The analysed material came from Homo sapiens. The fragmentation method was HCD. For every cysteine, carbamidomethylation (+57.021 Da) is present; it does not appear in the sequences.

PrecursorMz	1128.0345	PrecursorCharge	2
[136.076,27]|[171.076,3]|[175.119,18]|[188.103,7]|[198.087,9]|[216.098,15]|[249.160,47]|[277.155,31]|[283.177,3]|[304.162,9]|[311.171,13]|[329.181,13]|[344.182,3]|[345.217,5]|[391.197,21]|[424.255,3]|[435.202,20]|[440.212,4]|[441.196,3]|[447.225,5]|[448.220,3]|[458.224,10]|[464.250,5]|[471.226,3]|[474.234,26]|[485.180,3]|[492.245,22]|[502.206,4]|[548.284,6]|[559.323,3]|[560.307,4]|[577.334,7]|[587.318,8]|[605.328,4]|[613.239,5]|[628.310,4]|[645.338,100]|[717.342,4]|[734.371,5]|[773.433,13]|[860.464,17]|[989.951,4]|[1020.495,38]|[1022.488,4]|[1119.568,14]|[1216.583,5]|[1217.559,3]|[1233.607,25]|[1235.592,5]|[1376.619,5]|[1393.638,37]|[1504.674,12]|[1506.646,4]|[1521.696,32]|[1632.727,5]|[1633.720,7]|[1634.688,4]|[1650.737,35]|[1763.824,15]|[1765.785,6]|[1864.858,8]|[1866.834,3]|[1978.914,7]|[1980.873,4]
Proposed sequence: YINTLEQCNVCSKPIMER
Assignment confidence: 99%
Modifications: only the fixed ones | Formula: C94H155N27O31S3 | Monoisotopic mass: 2254.0544 Da | Precursor error: +0.0 ppm | Protein match: Lipoma-preferred partner (LPP, Q93052) | Position in protein: 469-486 | Measured neutral mass: 2254.054 Da
Assignments:
- imm. Y, 136.076
- y1, 175.119
- NT-CO internal, 188.103
- NT-H2O internal, 198.087
- NT internal, 216.098
- a2, 249.160
- b2, 277.155
- y2, 304.162
- INT-H2O internal, 311.171
- INT internal, 329.181
- TLE internal, 344.182
- b3, 391.197
- y3, 435.202
- NTLE internal, 458.224
- a4, 464.250
- PIME internal, 471.226
- b4-H2O, 474.234
- b4, 492.245
- QCNV internal, 502.206
- y4, 548.284
- a5, 577.334
- b5-H2O, 587.318
- b5, 605.328
- y5-NH3, 628.310
- y5, 645.338
- b6-NH3, 717.342
- b6, 734.371
- y6, 773.433
- y7, 860.464
- y16^2, 989.951
- y8, 1020.495
- y9, 1119.568
- y10-NH3, 1216.583
- b10-H2O, 1217.559
- y10, 1233.607
- y11-NH3, 1376.619
- y11, 1393.638
- y12-NH3, 1504.674
- y12, 1521.696
- y13-H2O, 1632.727
- y13-NH3, 1633.720
- y13, 1650.737
- y14, 1763.824
- y15, 1864.858
- y16, 1978.914